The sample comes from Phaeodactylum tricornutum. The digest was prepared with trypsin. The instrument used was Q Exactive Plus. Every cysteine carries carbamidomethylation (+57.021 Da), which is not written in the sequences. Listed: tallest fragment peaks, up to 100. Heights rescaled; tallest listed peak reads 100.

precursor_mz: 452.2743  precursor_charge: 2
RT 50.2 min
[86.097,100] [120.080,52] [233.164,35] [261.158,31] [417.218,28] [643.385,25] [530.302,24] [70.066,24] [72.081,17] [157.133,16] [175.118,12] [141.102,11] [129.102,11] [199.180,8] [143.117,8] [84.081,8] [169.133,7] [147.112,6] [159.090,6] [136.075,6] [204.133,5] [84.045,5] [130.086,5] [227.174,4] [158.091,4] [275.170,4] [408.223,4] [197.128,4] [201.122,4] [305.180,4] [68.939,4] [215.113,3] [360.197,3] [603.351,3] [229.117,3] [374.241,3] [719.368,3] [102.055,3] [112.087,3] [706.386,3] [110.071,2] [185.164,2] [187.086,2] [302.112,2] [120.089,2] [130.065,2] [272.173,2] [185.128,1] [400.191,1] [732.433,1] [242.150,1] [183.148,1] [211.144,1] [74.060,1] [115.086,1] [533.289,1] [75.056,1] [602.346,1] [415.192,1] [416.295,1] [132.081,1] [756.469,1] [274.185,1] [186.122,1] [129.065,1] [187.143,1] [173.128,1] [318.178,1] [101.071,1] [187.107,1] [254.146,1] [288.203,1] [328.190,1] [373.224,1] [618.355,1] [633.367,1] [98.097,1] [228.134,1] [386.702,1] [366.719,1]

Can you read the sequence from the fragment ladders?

The 2+ precursor ion, m/z 452.2743, has neutral mass 902.534 Da.

y fragments, read from the C-terminus, starting with one water and one proton (19.018):
y1 175.118: +156.100 = R
y ion 360.197: +185.079 = a gap that fits A + N, or G + Q (order open)
y ion 417.218: +57.021 = G
y ion 530.302: +113.084 = L/I
y ion 643.385: +113.083 = L/I
y ion 756.469: +113.084 = L/I
Gap from the last y ion to MH+: 147.07 = F

b ladder as read from the N-terminus, with a proton (1.007) as the base:
b2 261.158: +260.151 = a gap that fits F + L/I (order open)
b3 374.241: +113.083 = L/I

Result: FLLLG(185.079 Da)R, incomplete where a mass is shown. Each L may be isoleucine.

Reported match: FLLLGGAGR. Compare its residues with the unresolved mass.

The gap of 185.079 is GAG, calculated 185.080.
Its calculated mass is 902.534 Da, and the precursor gives 902.534.

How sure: 0.99
Ions assigned: 86.097 (immonium L/I), 101.071 (internal GA-28), 112.087 (immonium R-17), 120.080 (immonium F), 129.065 (internal GA), 158.091 (y1-17), 175.118 (y1), 199.180 (internal LL-28), 215.113 (y2-17), 227.174 (internal LL), 228.134 (internal LGG), 233.164 (a2), 261.158 (b2), 360.197 (y4), 374.241 (b3), 400.191 (y5-17), 417.218 (y5), 530.302 (y6), 643.385 (y7), 756.469 (y8)